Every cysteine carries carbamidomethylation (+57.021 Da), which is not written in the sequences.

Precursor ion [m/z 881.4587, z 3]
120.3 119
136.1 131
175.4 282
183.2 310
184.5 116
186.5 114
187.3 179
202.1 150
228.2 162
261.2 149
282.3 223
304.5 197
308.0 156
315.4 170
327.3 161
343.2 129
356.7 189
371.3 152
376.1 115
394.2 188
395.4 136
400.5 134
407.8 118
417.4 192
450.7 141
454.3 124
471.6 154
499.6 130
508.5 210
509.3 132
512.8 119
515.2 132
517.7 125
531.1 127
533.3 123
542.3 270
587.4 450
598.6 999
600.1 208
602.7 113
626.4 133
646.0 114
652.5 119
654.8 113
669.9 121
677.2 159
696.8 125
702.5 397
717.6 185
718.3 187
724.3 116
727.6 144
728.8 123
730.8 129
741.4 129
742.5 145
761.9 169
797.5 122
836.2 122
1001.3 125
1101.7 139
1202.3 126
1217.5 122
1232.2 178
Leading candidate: VDKGVVPLAGTDGETTTQGLDGLLER via the M+1 peak
Estimated confidence: high
Lower-ranked matches: n/a
Mods: none | Chemical formula: C112H189N31O42 | Monoisotopic mass: 2640.3606 Da | Matched intensity: 28% | Protein: Fructose-bisphosphate aldolase C (Aldoc, P05063) | Observed mass: 2641.354 Da (M+1 peak)
Fragment ions: 175.4 [y1]; 187.3 [a2]; 304.5 [y2]; 315.4 [a3]; 417.4 [y3]; 499.6 [b5]; 587.4 [y5]; 598.6 [b6]; 702.5 [y6]; 1101.7 [y10]

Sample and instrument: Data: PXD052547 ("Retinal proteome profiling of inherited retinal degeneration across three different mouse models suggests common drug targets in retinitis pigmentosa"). Source species: Mus musculus. Sample details: material: retina; genotype: RhoP23H/WT heterozygous; health: retinitis pigmentosa model (autosomal dominant). The proteins were cleaved with trypsin. The measurements used Orbitrap Fusion Lumos as the mass spectrometer and HCD for fragmentation. MS2 resolution: low (0.5 m/z tolerance).